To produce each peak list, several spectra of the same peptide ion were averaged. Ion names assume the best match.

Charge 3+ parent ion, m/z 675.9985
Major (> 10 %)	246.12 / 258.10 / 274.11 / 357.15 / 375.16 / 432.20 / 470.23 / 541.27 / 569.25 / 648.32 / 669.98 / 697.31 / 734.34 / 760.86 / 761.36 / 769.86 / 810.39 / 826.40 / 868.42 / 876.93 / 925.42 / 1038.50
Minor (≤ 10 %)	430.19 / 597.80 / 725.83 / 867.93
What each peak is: 246.12 a(2) | 274.11 b(2) | 357.15 b(3)-H2O | 375.16 b(3) | 432.20 y(3) | 470.23 b(4)-H2O | 541.27 b(5)-H2O | 569.25 y(4) | 597.80 y(10)++ | 648.32 y(11)++ | 669.98 precursor-H2O+++ | 697.31 y(5) | 725.83 y(13)-NH3++ | 734.34 y(13)++ | 760.86 y(14)-H2O++ | 761.36 y(14)-H2O++ iso1 | 769.86 y(14)++ | 810.39 y(6) | 826.40 y(15)++ | 867.93 y(16)-H2O++ | 868.42 y(16)-H2O++ iso1 | 876.93 y(16)++ | 925.42 y(7) | 1038.50 y(8)
Candidate peptides:
* SWTLAN[+0.9840]GTGVIDIQHPC[+57.0215]R [0.99]
PTMs: deamidation on N6 and carbamidomethylation on C17
Formula: C87H136N26O28S
Explained intensity: 97%
Bonds covered: 12 of 17
Order not fixed by the main ion series: S1-W2, N6-G7, G9-V10, P16-R18

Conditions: The sample was sourced from Zea mays. Fragment ions were generated by CID.